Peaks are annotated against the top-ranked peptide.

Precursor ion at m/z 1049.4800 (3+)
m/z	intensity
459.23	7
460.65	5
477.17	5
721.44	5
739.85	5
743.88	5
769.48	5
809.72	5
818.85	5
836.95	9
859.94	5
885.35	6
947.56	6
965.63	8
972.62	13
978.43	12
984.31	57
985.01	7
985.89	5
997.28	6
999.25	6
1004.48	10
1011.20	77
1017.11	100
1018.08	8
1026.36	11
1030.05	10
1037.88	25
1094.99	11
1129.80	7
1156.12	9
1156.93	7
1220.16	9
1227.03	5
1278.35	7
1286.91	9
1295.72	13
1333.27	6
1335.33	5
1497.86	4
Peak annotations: 459.23: b2; 477.17: y2; 721.44: y4; 885.35: b12-H3PO4^2+; 947.56: y6-H2O; 965.63: y6; 972.62: b5; 984.31: b13^2+; 1017.11: precursor-H3PO4^3+; 1026.36: b14-H2O^2+ or b14-NH3^2+; 1156.12: b16^2+; 1278.35: b18^2+; 1286.91: b19-H3PO4^2+; 1295.72: y19-H3PO4^2+
Best hit: (tmt)-NDGVK(tmt)ES(ph)SES(ph)TNTTIEDEDTK(tmt) (10%) or (tmt)-NDGVK(tmt)ES(ph)SESTNT(ph)TIEDEDTK(tmt) (10%) or (tmt)-NDGVK(tmt)ES(ph)S(ph)ESTNTTIEDEDTK(tmt) (10%) or (tmt)-NDGVK(tmt)ESS(ph)ESTNT(ph)TIEDEDTK(tmt) (10%)
These differ only in where the modification sits.
Measured neutral mass: 3145.418 Da

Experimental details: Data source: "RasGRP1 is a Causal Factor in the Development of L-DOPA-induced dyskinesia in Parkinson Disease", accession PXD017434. The biological source of the sample is Mus musculus. Sample details: material: striatum; treatment: L-DOPA; extract: phosphopeptide enrichment (Fe-NTA). The sample was digested using trypsin. Spectra were acquired by CID fragmentation; the instrument was Orbitrap Fusion. Low-resolution MS/MS; allow 0.5 m/z on fragment masses.